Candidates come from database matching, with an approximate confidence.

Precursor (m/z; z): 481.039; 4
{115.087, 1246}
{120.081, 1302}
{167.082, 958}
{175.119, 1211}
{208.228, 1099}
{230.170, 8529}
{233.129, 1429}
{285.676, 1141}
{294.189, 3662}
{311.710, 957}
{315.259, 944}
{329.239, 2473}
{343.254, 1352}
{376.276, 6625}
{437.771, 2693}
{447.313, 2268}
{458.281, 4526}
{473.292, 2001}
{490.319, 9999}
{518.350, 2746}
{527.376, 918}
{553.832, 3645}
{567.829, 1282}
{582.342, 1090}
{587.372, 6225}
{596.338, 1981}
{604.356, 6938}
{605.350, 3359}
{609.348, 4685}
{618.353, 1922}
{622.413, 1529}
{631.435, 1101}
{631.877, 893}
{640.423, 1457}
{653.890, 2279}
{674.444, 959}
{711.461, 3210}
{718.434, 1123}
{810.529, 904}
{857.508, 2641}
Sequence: [TMT6plex]-LDFLRPYTVPNK[TMT6plex]
Conf.: near certain, 99%
Elemental formula: C85[13C]8H147N19[15N]2O22 | Theoretical neutral mass: 1920.1239 Da | Intensity explained: 61% | Bond coverage: 10 of 11 | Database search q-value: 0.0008 | Organism: Homo sapiens
Ion assignments:
376.276 y1+
490.319 y2+
587.372 y3+
294.189 y3++
343.254 b1+
458.281 b2+
605.350 b3+
718.434 b4+
437.771 b5++
567.829 b7++
618.353 b8++
473.292 y2-NH3+
285.676 y3-NH3++
857.508 b5-NH3+
609.348 b8-H2O++
315.259 a1+
120.081 imm. F
230.170 whole tag
Likely co-fragmented peptide: [TMT6plex]-VPITAVIAAK[TMT6plex], charge 3, m/z 480.99; its peaks: y2+ 447.313, y3+ 518.350, y4+ 631.435, b4+ 640.423, b5+ 711.461, b6+ 810.529

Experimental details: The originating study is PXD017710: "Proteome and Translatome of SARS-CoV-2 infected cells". Source species: Homo sapiens. Sample details: run type: fraction series; material: cells; fraction: 8. The protein sample was treated with trypsin for digestion. Run on Q Exactive HF, fragmented with HCD.